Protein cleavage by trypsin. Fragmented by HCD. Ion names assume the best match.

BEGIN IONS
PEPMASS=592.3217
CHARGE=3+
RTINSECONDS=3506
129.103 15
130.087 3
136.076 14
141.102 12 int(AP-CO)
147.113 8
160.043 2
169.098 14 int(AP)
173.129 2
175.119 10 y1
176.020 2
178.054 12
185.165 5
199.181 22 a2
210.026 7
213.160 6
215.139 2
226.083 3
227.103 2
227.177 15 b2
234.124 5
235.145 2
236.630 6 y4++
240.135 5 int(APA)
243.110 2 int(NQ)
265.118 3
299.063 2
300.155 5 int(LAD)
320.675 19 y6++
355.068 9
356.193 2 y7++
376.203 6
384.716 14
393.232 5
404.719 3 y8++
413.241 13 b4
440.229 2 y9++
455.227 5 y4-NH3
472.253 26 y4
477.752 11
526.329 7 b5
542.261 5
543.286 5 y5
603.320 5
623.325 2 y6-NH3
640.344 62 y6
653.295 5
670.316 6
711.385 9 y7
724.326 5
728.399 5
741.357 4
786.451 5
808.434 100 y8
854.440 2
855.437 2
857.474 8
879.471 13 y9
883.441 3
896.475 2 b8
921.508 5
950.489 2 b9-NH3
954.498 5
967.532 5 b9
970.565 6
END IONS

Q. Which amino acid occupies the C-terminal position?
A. The residue is arginine (R).

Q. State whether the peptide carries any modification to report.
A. No, there is none to report.

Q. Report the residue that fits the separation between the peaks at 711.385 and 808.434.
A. The difference is 97.049, which corresponds to proline (P), residue mass 97.053.

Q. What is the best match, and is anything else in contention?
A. ILADLNQQAPAPAPAER
Confidence: almost certain, 99%

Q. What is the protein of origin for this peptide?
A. Krueppel-like factor 13 (KLF13, Q9Y2Y9), residues 67 to 83.